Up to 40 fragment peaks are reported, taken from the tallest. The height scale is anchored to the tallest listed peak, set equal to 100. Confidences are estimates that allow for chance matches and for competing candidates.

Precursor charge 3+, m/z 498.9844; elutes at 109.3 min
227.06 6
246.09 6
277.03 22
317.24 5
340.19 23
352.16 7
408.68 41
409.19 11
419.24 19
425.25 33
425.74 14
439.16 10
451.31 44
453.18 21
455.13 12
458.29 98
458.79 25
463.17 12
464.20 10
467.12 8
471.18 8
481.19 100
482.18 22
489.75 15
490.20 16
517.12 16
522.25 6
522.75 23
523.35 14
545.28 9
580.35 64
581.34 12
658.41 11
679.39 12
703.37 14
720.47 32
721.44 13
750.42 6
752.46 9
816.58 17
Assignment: [TMTpro]-DVLAIVEK[TMTpro]
Reliability: 99%
Modified residues: a TMTpro tag on the N-terminus and a TMTpro tag on K8 | Chemical formula: C56[13C]14H121N11[15N]4O19 | Calculated mass: 1493.9314 Da | Precursor mass error: -0.0 ppm | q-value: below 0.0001 | Species: Streptomyces formicae | Stretches of unproven order: D1-A4
Peak assignments:
227.06 6 unassigned
246.09 6 unassigned
277.03 22 unassigned
317.24 5 unassigned
340.19 23 y3++
352.16 7 b4++
408.68 41 b5++
409.19 11 unassigned
419.24 19 unassigned
425.25 33 unassigned
425.74 14 unassigned
439.16 10 unassigned
451.31 44 y1+
453.18 21 unassigned
455.13 12 unassigned
458.29 98 b6++
458.79 25 unassigned
463.17 12 unassigned
464.20 10 unassigned
467.12 8 unassigned
471.18 8 unassigned
481.19 100 unassigned
482.18 22 unassigned
489.75 15 unassigned
490.20 16 unassigned
517.12 16 unassigned
522.25 6 unassigned
522.75 23 b7++
523.35 14 unassigned
545.28 9 unassigned
580.35 64 y2+
581.34 12 y2+ isotope
658.41 11 unassigned
679.39 12 y3+
703.37 14 b4+
720.47 32 unassigned
721.44 13 unassigned
750.42 6 unassigned
752.46 9 unassigned
816.58 17 b5+

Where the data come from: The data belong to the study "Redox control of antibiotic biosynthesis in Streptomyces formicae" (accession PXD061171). This sample is of Streptomyces formicae origin. Proteins were digested with trypsin. Spectra were recorded on Orbitrap Eclipse using CID fragmentation. The fragment scans are low resolution (about ±0.5 m/z).